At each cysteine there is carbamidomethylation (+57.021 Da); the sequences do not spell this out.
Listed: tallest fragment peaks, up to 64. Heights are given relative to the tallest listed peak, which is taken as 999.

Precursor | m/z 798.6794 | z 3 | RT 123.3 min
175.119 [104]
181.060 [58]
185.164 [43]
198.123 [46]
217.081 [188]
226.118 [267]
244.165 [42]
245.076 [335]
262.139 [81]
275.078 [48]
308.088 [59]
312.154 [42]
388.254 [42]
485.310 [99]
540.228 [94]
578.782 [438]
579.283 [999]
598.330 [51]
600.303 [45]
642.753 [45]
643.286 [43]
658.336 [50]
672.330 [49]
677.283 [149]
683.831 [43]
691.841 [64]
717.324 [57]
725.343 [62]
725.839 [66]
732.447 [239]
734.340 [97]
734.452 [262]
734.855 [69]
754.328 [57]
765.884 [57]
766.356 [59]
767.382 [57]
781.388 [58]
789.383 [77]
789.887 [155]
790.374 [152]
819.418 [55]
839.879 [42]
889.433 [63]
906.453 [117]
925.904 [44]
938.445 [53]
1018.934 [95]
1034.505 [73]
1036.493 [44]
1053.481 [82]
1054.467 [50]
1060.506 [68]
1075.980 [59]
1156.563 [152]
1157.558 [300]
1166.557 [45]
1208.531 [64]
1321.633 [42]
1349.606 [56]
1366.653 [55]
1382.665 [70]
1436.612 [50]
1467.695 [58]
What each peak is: 262.139: y2 +DK, 540.228: y4 +YD, 677.283: y5 +H, 790.374: y6 +I, 889.433: y7 +V, 1436.612: y12, 839.879: y14(2+) +NK, 925.904: y16(2+) +GD, 1018.934: y18(2+) +GE, 717.324: y19(3+) +L, 245.076: b2 +DE, 217.081: a2
Interpretation: DELGEGDNKEEDSSVIHYDDK
Reliability: 99%
Modifications: none; Elemental formula: C98H148N26O44; Error: +0.9 ppm; Explained intensity: 20%; Cleavages seen: 10 of 20; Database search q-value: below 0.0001; Protein: Chromodomain helicase DNA-binding protein 4b (chd4b, F1RBT2); Protein positions: 1239-1259

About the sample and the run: Sample origin: Danio rerio. The sample: material: whole brain homogenate. Enzyme used for proteolysis: trypsin. Measurements were performed with Q Exactive as the instrument.